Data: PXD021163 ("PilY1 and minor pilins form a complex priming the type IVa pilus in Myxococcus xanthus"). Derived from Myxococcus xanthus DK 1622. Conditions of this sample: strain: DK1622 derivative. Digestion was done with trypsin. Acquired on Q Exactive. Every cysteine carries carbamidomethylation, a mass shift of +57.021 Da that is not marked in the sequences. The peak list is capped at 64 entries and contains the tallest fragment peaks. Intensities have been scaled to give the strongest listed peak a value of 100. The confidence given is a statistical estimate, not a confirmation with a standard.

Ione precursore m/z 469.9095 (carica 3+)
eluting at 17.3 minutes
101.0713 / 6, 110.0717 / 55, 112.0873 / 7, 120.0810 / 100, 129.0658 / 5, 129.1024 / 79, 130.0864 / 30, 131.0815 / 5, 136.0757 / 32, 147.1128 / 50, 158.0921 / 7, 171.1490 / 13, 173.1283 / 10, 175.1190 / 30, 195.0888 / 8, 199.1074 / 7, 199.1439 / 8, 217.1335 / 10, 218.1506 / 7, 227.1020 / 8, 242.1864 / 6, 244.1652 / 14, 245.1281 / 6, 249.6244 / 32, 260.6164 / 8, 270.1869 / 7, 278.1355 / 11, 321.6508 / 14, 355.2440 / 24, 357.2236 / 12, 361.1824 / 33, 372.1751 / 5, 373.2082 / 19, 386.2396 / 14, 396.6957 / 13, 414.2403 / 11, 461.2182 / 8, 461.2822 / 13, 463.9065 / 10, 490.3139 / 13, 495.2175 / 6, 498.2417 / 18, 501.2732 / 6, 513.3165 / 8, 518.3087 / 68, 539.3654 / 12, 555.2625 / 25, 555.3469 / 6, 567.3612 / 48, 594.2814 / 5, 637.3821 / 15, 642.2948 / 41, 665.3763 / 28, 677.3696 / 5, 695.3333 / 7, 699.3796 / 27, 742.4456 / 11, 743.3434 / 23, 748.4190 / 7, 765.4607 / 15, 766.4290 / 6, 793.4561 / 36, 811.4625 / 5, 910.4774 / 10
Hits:
1. RVVYFTSGHGER 0.99
Mods: none; Calculated monoisotopic mass: 1406.7055 Da; Error: +0.8 ppm; Bonds covered: 8 of 11; From protein: Membrane protein (MXAN_1549, Q1DC22); Position in protein: 303-314; Residues the ladder does not order: R1-V3, G10-E11
Ions assigned: 110.0717 -> imm. H | 112.0873 -> imm. R-NH3 | 120.0810 -> b2-NH3(2+) | 136.0757 -> imm. Y | 158.0921 -> y1-NH3 | 171.1490 -> int VV-CO | 175.1190 -> y1 | 195.0888 -> int GH | 199.1439 -> int VV | 249.6244 -> y4(2+) | 278.1355 -> y5(2+) | 321.6508 -> y6(2+) | 355.2440 -> b3 | 361.1824 -> y3 | 372.1751 -> y7(2+) | 463.9065 -> p-H2O(3+) | 490.3139 -> a4 | 498.2417 -> y4 | 518.3087 -> b4 | 555.2625 -> y5 | 637.3821 -> a5 | 642.2948 -> y6 | 665.3763 -> b5 | 743.3434 -> y7 | 748.4190 -> b6-H2O | 766.4290 -> b6 | 910.4774 -> b8